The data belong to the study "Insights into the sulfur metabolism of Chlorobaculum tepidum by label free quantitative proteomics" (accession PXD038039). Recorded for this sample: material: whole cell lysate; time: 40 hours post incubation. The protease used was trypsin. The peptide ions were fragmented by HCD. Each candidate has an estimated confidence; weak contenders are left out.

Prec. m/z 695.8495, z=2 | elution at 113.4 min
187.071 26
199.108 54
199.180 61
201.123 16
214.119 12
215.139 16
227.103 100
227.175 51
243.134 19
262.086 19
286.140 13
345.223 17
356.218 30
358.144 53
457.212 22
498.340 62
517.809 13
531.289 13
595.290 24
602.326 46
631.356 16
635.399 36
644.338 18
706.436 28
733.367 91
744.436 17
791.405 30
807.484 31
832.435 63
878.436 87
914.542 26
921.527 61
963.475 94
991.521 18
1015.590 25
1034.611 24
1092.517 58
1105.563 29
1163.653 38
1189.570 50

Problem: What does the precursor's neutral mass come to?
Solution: 1389.684 Da, i.e. (m/z − 1.00728) × 2.

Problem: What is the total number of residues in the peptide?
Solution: Length: 13 residues.

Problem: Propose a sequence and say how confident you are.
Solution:
- DAVNISFSPDAVR	98%

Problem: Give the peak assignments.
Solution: b2 187.071 | b3 286.140 | y3 345.223 | y6 644.338 | y7 791.405 | y8 878.436 | y9 991.521 | y10 1105.563
Looks chimeric with: VTPEMVMAQVER [z=2] - b2 201.123 | y4 531.289 | y5 602.326 | y6 733.367 | y7 832.435 | y8 963.475 | y9 1092.517 | y10 1189.570